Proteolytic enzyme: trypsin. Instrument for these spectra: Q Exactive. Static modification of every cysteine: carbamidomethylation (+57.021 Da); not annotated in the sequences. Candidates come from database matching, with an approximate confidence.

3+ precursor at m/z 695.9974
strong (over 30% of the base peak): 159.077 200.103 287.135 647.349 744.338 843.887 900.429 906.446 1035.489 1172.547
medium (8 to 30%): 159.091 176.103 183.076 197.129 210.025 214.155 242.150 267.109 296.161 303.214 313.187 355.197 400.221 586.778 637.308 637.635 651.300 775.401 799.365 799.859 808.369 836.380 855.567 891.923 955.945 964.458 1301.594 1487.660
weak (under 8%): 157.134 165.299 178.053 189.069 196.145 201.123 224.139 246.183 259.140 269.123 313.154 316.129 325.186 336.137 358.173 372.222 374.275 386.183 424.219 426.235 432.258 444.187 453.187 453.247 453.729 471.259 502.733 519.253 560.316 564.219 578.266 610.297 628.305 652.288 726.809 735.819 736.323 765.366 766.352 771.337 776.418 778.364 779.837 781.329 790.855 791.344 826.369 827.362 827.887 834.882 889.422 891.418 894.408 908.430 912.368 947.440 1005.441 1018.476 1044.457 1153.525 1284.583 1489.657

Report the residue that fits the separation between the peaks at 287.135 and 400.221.
With a residue mass of 113.084, leucine or isoleucine (L/I) matches the gap of 113.086.

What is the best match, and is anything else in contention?
SAQLAQWEHEMQSQERK
Confidence in the match: firm

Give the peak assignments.
y_2 at 303.21, y_3 at 432.26, y_4 at 560.32, y_5 at 647.35, y_6 at 775.40, y_7 at 906.45, y_7++ at 453.73, y_8 at 1035.49, y_9 at 1172.55, y_9++ at 586.78, y_10 at 1301.59, y_10++ at 651.30, y_11 at 1487.66, y_11++ at 744.34, y_12++ at 808.37, y_13++ at 843.89, y_14++ at 900.43, y_15++ at 964.46, b_2 at 159.08, b_3 at 287.14, b_4 at 400.22, b_5 at 471.26, y_7-NH3 at 889.42, y_9-NH3++ at 578.27, y_11-NH3++ at 735.82, y_12-H2O++ at 799.37, y_12-NH3++ at 799.86, y_13-H2O++ at 834.88, y_14-H2O++ at 891.42, y_14-NH3++ at 891.92, y_15-NH3++ at 955.95, b_3-H2O at 269.12, b_5-H2O at 453.25, a_3 at 259.14, a_4 at 372.22, internal-AQ at 200.10, internal-QL-CO at 214.16, internal-QL at 242.15, internal-EH at 267.11, internal-AQL at 313.19, internal-WE at 316.13, internal-AQW at 386.18, internal-QWE at 444.19, internal-WEH at 453.19, imm W at 159.09, y_11-NH3++ 13C at 736.32

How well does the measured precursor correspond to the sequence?
With a calculated m/z of 695.9972, the error comes to +0.3 ppm.